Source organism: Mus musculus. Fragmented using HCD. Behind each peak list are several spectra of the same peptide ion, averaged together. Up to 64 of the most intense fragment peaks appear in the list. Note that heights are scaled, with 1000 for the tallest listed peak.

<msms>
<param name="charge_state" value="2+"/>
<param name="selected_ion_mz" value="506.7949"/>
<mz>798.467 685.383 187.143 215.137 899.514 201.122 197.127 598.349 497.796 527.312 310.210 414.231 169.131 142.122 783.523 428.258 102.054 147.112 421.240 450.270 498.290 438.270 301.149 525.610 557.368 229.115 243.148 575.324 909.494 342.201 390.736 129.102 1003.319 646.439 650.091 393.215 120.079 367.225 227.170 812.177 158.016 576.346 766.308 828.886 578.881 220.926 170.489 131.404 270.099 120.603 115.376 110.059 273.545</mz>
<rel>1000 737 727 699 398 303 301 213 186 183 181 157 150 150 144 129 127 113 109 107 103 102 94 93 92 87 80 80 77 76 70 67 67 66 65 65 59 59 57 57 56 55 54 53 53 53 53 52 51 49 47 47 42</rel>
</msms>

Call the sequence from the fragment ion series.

The precursor is at m/z 506.7949, its charge is 2+, and its neutral mass is 1011.575 Da.

y ladder, starting at 19.018 for water plus a proton, read from the C-terminus:
y1 147.112: +128.094 = K
y ion 527.312: +380.200 = an unread stretch
y ion 598.349: +71.037 = A
y ion 685.383: +87.034 = S
y ion 798.467: +113.084 = L/I
y ion 899.514: +101.047 = T
Step from the last y ion to MH+: 113.07 = L/I

What the steps support is LTLSA(380.200 Da)K; they leave the rest open. Read L as L or I.

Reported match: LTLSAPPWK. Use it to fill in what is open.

PPW accounts for the 380.200 gap (calc. 380.185).
The peptide's calculated mass is 1011.575 Da.

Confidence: 0.99
Ion assignments:
* 147.112 = y1
* 527.312 = y4
* 598.349 = y5
* 685.383 = y6
* 798.467 = y7
* 899.514 = y8
* 450.270 = y8 2+
* 215.137 = b2
* 129.102 = y1-H2O
* 390.736 = y7-H2O 2+
* 197.127 = b2-H2O
* 310.210 = b3-H2O
* 187.143 = a2
* 497.796 = precursor-H2O 2+
* 498.290 = precursor-NH3 2+